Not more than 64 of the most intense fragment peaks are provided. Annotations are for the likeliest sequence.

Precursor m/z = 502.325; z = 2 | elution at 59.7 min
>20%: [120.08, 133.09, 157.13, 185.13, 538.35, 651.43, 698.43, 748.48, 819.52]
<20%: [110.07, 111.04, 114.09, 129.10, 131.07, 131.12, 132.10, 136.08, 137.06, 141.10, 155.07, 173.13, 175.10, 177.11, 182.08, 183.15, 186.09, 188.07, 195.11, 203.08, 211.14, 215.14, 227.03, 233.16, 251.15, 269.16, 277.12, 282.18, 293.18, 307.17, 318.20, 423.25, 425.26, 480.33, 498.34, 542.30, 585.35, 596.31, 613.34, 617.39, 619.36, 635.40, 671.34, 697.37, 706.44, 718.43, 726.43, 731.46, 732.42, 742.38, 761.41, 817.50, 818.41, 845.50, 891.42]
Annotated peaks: imm H at 110.07, y_1-H2O at 114.09, y_1 at 132.10, a_2 at 157.13, int PL-CO at 183.15, b_2 at 185.13, int PL at 211.14, y_2-H2O at 251.15, y_2 at 269.16, int LAP at 282.18, y_3 at 425.26, int PLLR at 480.33, y_4 at 538.35, int PLLRH at 617.39, y_5 at 651.43, y_6-NH3 at 731.46, y_6 at 748.48, y_7 at 819.52
Candidate: ALAPLLRHL
Posterior probability: 0.99
Competing matches: none
Elemental formula: C47H82N14O10
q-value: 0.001
From protein: Protein FAM167B (FAM167B, Q9BTA0)
Species: Homo sapiens
Observed mass: 1002.635 Da
Residues whose order the peaks leave open: A1-L2

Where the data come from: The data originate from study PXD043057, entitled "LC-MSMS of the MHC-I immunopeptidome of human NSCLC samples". Origin (species): Homo sapiens. Recorded for this sample: material: lung tumor tissue; clinical group: non-small cell lung carcinoma; extract: MHC class I immunoprecipitation (W6/32), eluted peptides. No protease digestion was performed before the peptides were measured. The instrument used was orbitrap.